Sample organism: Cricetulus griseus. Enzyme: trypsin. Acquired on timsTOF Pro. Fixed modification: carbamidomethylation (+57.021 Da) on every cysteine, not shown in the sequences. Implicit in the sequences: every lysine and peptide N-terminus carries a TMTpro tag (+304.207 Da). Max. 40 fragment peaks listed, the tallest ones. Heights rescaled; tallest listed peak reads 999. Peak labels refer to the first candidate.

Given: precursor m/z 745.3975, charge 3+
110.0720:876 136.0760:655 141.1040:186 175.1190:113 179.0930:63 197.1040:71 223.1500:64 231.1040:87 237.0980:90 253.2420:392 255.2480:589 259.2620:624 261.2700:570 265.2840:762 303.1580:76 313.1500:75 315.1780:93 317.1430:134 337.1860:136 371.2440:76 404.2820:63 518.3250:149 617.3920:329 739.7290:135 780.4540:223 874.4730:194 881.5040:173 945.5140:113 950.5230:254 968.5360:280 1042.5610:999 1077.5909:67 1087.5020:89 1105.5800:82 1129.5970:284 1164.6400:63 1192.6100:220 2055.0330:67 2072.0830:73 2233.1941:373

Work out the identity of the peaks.
110.0720 (imm H) | 136.0760 (imm Y) | 175.1190 (y1) | 313.1500 (int SPAG) | 317.1430 (int AGTS) | 404.2820 (b1) | 518.3250 (b2) | 617.3920 (b3) | 739.7290 (parent-NH3^3) | 780.4540 (b4) | 874.4730 (y8) | 881.5040 (b5) | 945.5140 (y9) | 950.5230 (b6-H2O) | 968.5360 (b6) | 1042.5610 (y10) | 1129.5970 (y11)

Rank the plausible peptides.
VNVYTSHSPAGTSVQNLR
Confidence: 0.99

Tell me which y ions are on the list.
y1, y8, y9, y10 and y11.

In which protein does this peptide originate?
Lipase (Lipa, G3HQY6), residues 275 to 292; it is shared, with other genes numbering 1.

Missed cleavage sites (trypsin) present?
Zero.